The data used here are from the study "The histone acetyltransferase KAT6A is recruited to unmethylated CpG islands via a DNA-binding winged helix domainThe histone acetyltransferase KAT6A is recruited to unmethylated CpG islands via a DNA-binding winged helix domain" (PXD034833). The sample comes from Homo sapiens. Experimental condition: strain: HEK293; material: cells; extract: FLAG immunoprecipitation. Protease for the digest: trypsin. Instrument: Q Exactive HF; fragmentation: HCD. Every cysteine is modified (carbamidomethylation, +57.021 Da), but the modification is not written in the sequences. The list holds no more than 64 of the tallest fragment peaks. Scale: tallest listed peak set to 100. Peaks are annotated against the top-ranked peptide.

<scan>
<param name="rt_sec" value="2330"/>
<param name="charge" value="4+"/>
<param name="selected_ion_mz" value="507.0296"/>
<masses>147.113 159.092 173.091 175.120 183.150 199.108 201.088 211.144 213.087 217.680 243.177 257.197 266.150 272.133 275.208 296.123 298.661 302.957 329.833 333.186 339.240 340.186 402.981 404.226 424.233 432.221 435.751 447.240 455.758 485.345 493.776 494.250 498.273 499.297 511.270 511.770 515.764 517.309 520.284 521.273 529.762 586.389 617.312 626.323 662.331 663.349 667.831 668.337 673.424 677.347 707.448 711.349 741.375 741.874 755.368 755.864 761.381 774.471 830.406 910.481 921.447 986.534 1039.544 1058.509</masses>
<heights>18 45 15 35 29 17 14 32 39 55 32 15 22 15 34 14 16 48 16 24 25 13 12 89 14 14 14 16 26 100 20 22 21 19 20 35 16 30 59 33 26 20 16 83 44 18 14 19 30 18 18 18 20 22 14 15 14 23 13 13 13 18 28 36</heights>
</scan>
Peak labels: y4+ = 485.345, b11++ = 626.323, b9++ = 520.284, internal-PD = 213.087, b9-NH3++ = 511.770, y2+ = 275.208, y4++ = 243.177, internal-PL = 211.144, y6+ = 673.424, internal-PL-CO = 183.150, b9+ = 1039.544, b8++ = 455.758, internal-PLK = 339.240, y7+ = 774.471, y5+ = 586.389, y9++ = 493.776, b9-H2O++ = 511.270, b12-NH3++ = 668.337, b4+ = 499.297, b13-H2O++ = 711.349, y1+ = 147.113, y9+ = 986.534, internal-TP = 199.108, b5-NH3++ = 298.661, b8-NH3++ = 447.240, b11-H2O++ = 617.312, y2-H2O+ = 257.197, b2+ = 272.133, b12-H2O++ = 667.831, internal-PLE = 340.186
ID: RDVKNSPLEPDTSTPLKK - 99%
Mods: none; Molecular formula: C87H149N25O30; Calculated mass: 2024.0902 Da; Mass error: -0.5 ppm; Share of listed intensity explained: 50%; Cleavages seen: 10 of 17; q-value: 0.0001; Source protein: Histone acetyltransferase KAT6A (KAT6A, Q92794); Species: Homo sapiens; Order not shown by the fragments: R1-D2, V3-K4, N5-L8, P10-D11, P15-L16